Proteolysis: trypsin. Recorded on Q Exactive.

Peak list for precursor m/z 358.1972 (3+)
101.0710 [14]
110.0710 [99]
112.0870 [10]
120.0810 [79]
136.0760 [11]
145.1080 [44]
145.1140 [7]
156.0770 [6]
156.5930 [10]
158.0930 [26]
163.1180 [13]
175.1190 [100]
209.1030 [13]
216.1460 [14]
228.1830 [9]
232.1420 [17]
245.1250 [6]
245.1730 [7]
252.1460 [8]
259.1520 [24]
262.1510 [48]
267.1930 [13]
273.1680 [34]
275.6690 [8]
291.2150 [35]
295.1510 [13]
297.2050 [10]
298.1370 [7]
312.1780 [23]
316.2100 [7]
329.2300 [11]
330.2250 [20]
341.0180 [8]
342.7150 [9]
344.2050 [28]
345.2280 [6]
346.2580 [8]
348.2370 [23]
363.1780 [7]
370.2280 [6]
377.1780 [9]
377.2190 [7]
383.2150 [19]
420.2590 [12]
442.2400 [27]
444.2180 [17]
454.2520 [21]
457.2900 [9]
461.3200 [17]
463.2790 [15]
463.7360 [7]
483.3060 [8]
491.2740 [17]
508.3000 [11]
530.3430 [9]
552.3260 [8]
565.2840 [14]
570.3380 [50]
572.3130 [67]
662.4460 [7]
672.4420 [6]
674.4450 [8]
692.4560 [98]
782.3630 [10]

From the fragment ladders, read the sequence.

The precursor at m/z 358.1972 with charge 3+ has a neutral mass of 1071.570 Da.

With water plus a proton (19.018) as the starting point, the y ladder from the C-terminus reads:
y1 175.1190: +156.1012 = R
y2 312.1780: +137.0590 = H
y3 383.2150: +71.0370 = A
y4 454.2520: +71.0370 = A
What remains between the final y ion and the whole peptide (MH+)? 618.33 = a gap that this step does not resolve

b ladder, read from the N-terminal end, beginning with a proton (1.007):
b1 273.1680: +272.1607 = Q with the terminal +144.10
b2 344.2050: +71.0370 = A
b3 491.2740: +147.0690 = F

Joining the ladders at b 491.2740 and y 454.2520: 128.06 = Q

Sequence matched: [+144.1021]-QAFQAAHR (theoretical mass 1071.570 Da).

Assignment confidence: 99%
Fragment matches: 175.1190 -> y1, 110.0710 -> H immonium, 120.0810 -> F immonium, 145.1080 -> intact tag, 273.1680 -> b1, 344.2050 -> b2, 158.0930 -> y1-NH3, 312.1780 -> y2, 454.2520 -> y4, 383.2150 -> y3, 491.2740 -> b3, 463.2790 -> a3, 101.0710 -> Q immonium, 565.2840 -> y5-NH3, 295.1510 -> y2-NH3, 156.5930 -> y2++, 112.0870 -> R-NH3 immonium, 245.1730 -> a1, 316.2100 -> a2